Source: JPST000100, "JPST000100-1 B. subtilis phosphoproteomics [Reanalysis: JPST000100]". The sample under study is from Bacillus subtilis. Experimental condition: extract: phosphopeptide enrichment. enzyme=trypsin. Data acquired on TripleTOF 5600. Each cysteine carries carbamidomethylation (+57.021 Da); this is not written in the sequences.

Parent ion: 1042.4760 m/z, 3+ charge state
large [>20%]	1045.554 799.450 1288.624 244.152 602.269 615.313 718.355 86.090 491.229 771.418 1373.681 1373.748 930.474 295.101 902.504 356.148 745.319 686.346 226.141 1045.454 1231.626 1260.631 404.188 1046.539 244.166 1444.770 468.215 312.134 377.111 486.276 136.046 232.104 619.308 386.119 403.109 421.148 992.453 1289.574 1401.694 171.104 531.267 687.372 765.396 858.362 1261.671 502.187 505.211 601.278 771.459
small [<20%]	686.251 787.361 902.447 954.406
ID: SERLEALMDEGGLADCGNSQNCVQSCPK (90%)
Mods: only the fixed ones
Calculated mass: 3124.3318 Da
Precursor mass error: +23.8 ppm
Intensity explained: 27%
Bonds covered: 9 of 27
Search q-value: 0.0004
Protein: Succinate dehydrogenase iron-sulfur subunit (sdhB, P08066)
Position in protein: 197-224
Precursor neutral mass: 3124.406 Da
Ion assignments:
y2 +PK 244.166
y3 +C 404.188
y4 +S 491.229
y6 +VQ 718.355
b4 486.276
b5 +E 615.313
b6 +A 686.346
b8 +LM 930.474
b13 1401.694
y5-H2O 601.278
y5-NH3 602.269
a13 1373.681